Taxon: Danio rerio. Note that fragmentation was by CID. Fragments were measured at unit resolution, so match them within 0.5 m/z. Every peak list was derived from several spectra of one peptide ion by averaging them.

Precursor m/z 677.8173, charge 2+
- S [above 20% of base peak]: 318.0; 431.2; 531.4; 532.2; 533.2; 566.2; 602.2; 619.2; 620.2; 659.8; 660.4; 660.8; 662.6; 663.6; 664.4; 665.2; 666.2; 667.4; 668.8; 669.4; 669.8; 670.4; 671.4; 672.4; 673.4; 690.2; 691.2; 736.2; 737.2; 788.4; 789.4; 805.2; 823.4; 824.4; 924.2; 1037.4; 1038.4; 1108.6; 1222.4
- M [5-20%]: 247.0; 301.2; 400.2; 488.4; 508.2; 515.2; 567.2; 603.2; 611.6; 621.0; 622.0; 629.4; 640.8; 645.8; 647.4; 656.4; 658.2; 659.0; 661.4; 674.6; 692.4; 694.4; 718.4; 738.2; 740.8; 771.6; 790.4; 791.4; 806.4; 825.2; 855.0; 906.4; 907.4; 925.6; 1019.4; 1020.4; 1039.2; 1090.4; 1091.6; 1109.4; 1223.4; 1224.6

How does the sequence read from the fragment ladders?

From precursor m/z 677.8173 and charge 2+, the neutral mass comes to 1353.620 Da.

The y series is read from the C-terminus and starts from water plus a proton (19.018):
y(n) 318.0: +299.0 = a gap (could be L/I + W, in either order)
y(n) 431.2: +113.2 = L/I
y(n) 532.2: +101.0 = T
y(n) 619.2: +87.0 = S
y(n) 690.2: +71.0 = A
y(n) 789.4: +99.2 = V
y(n) 1090.4: +301.0 = a gap (could be D + W, in either order)
Last y -> MH+ (whole peptide): 264.2 = a gap (could be T + Y, in either order)

b series | from N-terminus | start H+ (1.007):
b(n) 566.2: +565.2 = a gap, left open
b(n) 665.2: +99.0 = V
b(n) 736.2: +71.0 = A
b(n) 823.4: +87.2 = S
b(n) 924.2: +100.8 = T
b(n) 1037.4: +113.2 = L/I
b(n) 1108.6: +71.2 = A
b(n) 1222.4: +113.8 = N
Gap from the last b ion to MH+ - H2O: 114.2 = N

Result: {264.2}{301.0}VASTLANN, incomplete where a mass is shown. I and L are not distinguished.

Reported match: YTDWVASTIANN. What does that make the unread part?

- YT: calculated 264.111, observed 264.2
- DW: calculated 301.106, observed 301.0
The whole peptide comes to 1353.620 Da, against 1353.620 measured.

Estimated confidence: almost certain
Fragment assignments:
247.0	y2 or b2-H2O
318.0	y3
431.2	y4
515.2	y5-NH3
532.2	y5
533.2	y5 13C
566.2	b4
567.2	b4 13C
602.2	y6-NH3
619.2	y6
620.2	y6 13C
665.2	b5
666.2	b5 13C
668.8	precursor-H2O²⁺
690.2	y7
691.2	y7 13C
736.2	b6
737.2	b6 13C
789.4	y8
790.4	y8 13C
805.2	b7-H2O
823.4	b7
824.4	b7 13C
906.4	b8-H2O
907.4	b8-H2O 13C
924.2	b8
1019.4	b9-H2O
1020.4	b9-H2O 13C
1037.4	b9
1038.4	b9 13C
1090.4	y10
1091.6	y10 13C
1108.6	b10
1109.4	b10 13C
1222.4	b11
1223.4	b11 13C